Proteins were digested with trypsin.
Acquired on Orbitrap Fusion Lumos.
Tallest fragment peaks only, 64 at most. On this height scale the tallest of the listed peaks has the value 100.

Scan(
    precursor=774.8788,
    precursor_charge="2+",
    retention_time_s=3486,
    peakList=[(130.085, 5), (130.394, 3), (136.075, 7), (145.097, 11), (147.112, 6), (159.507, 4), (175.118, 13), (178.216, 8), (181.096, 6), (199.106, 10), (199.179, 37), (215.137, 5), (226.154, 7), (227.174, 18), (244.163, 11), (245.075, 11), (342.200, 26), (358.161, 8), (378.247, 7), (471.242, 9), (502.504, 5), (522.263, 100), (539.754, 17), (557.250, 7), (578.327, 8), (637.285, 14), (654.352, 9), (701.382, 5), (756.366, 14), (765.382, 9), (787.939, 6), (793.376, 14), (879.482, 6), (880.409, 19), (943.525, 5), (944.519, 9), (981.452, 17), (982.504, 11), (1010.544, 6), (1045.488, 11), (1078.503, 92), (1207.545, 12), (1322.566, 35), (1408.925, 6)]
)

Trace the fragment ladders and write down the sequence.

At charge 2+, a precursor m/z of 774.8788 gives a neutral mass of 1547.743 Da.

y ladder from the C-terminus, baseline water + proton = 19.018:
y1 175.118: +156.100 = R
y(n) 522.263: +347.145 = residues left unassigned
y(n) 637.285: +115.022 = D
y(n) 793.376: +156.091 = a gap, perhaps R, or G + V
y(n) 880.409: +87.033 = S
y(n) 981.452: +101.043 = T
y(n) 1078.503: +97.051 = P
y(n) 1207.545: +129.042 = E
y(n) 1322.566: +115.021 = D
Remaining mass between the last y ion and MH+: 226.18 = tentatively L/I + L/I

The b-ion series, read from the N-terminus, with a start of 1.007 (one proton):
b2 227.174: +226.167 = tentatively L/I + L/I
b3 342.200: +115.026 = D
b4 471.242: +129.042 = E
b(n) 756.366: +285.124 = a gap, perhaps E + R

Putting the steps together: {226.167}DEPTS{156.091}D{347.145}R. This is not a full sequence.

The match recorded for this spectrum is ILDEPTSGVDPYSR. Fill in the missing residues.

IL weighs 226.168, for the gap of 226.167.
GV weighs 156.090, for the gap of 156.091.
PYS weighs 347.148, for the gap of 347.145.
Whole peptide: calculated 1547.747 Da, measured 1547.743.

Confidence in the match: very strong, 99%
Identified fragments: 136.075 (imm(Y)) | 175.118 (y1) | 181.096 (internal PT-18) | 199.106 (internal PT) | 199.179 (a2) | 227.174 (b2) | 245.075 (internal DE) | 342.200 (b3) | 471.242 (b4) | 522.263 (y4) | 539.754 (y10(2+)) | 557.250 (internal PTSGVD) | 637.285 (y5) | 756.366 (b7) | 793.376 (y7) | 880.409 (y8) | 981.452 (y9) | 1078.503 (y10) | 1207.545 (y11) | 1322.566 (y12)